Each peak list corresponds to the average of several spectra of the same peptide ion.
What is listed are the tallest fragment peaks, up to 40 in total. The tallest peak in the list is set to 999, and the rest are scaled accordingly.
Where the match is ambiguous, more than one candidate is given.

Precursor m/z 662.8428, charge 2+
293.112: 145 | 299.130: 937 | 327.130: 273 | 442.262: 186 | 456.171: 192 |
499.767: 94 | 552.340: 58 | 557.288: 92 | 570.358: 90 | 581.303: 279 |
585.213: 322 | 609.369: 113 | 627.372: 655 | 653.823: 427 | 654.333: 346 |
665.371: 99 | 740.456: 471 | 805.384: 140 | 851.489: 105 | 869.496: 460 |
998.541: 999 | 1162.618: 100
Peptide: YYEEIGKPTPK - very strong
Modifications: none
Formula: C62H93N13O19
Monoisotopic mass: 1323.6711 Da
Matched intensity: 93%
Backbone bonds with an ion: 7 of 10
Fragment assignments:
442.262: y4
570.358: y5
627.372: y6
740.456: y7
869.496: y8
998.541: y9
499.767: y9(2+)
581.303: y10(2+)
327.130: b2
456.171: b3
585.213: b4
552.340: y5-H2O
609.369: y6-H2O
851.489: y8-H2O
299.130: a2
653.823: parent-H2O(2+)
654.333: parent-NH3(2+)
293.112: YE internal

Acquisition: The sample material stems from Zea mays. The spectra were recorded with CID fragmentation.